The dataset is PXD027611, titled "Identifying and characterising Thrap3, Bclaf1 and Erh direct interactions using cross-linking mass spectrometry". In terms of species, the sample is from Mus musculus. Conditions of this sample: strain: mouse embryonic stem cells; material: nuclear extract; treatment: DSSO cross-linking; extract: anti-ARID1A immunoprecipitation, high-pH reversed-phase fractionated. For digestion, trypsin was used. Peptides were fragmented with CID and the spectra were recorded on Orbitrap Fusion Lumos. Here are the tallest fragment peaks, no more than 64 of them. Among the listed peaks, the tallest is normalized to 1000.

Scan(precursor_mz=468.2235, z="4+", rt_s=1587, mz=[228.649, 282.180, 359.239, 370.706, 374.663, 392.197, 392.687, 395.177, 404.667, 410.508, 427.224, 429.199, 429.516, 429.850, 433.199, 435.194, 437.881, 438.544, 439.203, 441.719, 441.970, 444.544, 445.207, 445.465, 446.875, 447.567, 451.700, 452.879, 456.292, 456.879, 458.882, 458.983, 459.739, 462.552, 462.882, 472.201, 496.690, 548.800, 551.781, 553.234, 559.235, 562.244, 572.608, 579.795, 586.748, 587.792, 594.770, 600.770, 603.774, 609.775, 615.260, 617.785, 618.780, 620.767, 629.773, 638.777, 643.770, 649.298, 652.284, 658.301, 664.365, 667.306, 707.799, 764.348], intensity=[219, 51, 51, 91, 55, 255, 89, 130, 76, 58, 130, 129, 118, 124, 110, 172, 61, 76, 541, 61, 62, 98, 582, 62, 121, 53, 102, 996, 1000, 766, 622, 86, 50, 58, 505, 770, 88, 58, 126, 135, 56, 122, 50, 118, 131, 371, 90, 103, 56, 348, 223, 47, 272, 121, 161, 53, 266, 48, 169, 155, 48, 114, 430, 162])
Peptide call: SHHAPMSPGS(-h2o)SGGGGQPLAR
Match confidence: 20%
Other contenders: SHHAPMSPGSS(-h2o)GGGGQPLAR - 20%
Too few site-determining ions to place the modification firmly.
Neutral mass: 1868.865 Da
Ions assigned, assuming the first: 228.649 is y4++, 282.180 is int(PLA), 359.239 is y3, 374.663 is b7++, 410.508 is b14+++, 429.516 is b15+++, 429.850 is b15+++ M+1, 451.700 is b9++, 456.292 is y4, 472.201 is b16+++, 586.748 is b13++, 615.260 is b14++, 643.770 is b15++, 707.799 is b16++